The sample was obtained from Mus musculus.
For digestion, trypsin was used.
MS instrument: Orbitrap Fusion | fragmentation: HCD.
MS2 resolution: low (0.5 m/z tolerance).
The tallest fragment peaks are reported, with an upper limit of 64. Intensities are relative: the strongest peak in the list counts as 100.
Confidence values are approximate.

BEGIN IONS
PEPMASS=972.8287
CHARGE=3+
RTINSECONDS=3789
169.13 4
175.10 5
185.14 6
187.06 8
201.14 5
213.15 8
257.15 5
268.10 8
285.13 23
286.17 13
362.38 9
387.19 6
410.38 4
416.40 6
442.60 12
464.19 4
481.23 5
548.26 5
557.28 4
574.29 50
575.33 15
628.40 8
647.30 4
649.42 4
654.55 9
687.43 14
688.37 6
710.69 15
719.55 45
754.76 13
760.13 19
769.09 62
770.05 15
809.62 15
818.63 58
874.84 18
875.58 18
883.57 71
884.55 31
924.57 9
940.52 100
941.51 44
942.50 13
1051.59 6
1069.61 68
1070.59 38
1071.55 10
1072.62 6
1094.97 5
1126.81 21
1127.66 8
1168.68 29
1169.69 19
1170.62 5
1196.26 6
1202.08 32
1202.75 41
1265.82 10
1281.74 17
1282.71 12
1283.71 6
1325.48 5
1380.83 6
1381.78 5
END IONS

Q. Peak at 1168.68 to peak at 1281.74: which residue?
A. Delta = 113.06; match: leucine or isoleucine (L/I) (residue mass 113.08).

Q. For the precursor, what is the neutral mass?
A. In daltons, 2915.464, from (m/z − 1.00728) × 3.

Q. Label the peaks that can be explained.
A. 574.29 (y5) | 687.43 (y6) | 883.57 (y8) | 442.60 (y8++) | 940.52 (y9) | 1069.61 (y10) | 1168.68 (y11) | 1281.74 (y12) | 1380.83 (y13) | 481.23 (b4) | 649.42 (b6) | 719.55 (b13++) | 769.09 (b14++) | 818.63 (b15++) | 874.84 (b16++) | 924.57 (b17++) | 557.28 (y5-NH3) | 1051.59 (y10-H2O) | 464.19 (b4-NH3) | 760.13 (b14-H2O++) | 809.62 (b15-H2O++) | 575.33 (y5 13C) | 688.37 (y6 13C) | 884.55 (y8 13C) | 941.51 (y9 13C) | 1070.59 (y10 13C) | 1169.69 (y11 13C) | 1282.71 (y12 13C) | 1381.78 (y13 13C)

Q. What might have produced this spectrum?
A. QHQSPALQSTDDEVVLVEGPVLPQSSR (almost certain, 99%)